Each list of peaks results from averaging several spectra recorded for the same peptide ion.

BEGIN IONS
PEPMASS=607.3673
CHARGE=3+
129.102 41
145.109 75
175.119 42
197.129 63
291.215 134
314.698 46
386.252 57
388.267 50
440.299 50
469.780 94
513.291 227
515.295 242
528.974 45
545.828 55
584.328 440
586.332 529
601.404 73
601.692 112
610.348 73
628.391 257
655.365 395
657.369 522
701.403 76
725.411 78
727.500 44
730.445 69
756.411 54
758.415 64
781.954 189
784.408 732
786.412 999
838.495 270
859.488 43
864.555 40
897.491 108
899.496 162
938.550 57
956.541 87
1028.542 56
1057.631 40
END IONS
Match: [+144.1021]-LLSIRHPEELSLLR - near certain
Modified residues: an iTRAQ 4-plex tag on the N-terminus
Theoretical neutral mass: 1819.0802 Da
Residues the ladder does not order: S3-R5, L10-L13
What each peak is:
  175.119 y1
  601.404 y5
  730.445 y6
  859.488 y7
  956.541 y8
  725.411 y12^2
  781.954 y13^2
  727.500 b5
  864.555 b6
  545.828 b8^2
  610.348 b9^2
  440.299 b3-H2O
  701.403 b11-H2O^2
  601.692 precursor-NH3^3
  145.109 cleaved tag

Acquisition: Organism(s): Plasmodium falciparum. MS2 fragmentation method: HCD.